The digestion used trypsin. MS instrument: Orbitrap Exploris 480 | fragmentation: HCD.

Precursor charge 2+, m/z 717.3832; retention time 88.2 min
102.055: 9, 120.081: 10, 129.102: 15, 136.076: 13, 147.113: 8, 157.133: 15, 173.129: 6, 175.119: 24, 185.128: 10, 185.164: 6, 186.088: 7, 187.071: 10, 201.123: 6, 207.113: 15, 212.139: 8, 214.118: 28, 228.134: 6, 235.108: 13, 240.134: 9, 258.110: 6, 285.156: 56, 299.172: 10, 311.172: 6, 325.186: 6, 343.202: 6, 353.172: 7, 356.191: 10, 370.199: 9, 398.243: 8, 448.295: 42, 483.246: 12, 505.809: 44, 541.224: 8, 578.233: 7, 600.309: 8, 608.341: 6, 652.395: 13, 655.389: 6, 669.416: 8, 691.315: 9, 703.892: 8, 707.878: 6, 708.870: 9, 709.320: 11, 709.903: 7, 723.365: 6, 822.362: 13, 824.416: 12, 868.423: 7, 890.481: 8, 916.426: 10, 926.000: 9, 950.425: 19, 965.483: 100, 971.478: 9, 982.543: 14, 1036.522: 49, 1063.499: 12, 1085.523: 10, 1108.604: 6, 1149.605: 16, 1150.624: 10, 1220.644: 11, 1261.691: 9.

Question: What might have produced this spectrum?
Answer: VNAIAPGFFLNDR (near certain, 99%)

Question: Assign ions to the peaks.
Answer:
120.081: F immonium
175.119: y1
214.118: b2
285.156: b3
299.172: internal NAI
398.243: b4
483.246: y8(2+)
708.870: parent-NH3(2+)
868.423: y7
965.483: y8
1036.522: y9
1149.605: y10
1220.644: y11
Probably co-isolated: AYLNFTDGTGVFK, 2+, precursor 716.86. Ions: y1 147.113, b2 235.108, y6 608.341, y7 723.365, y8 824.416, y9 971.478, y10 1085.523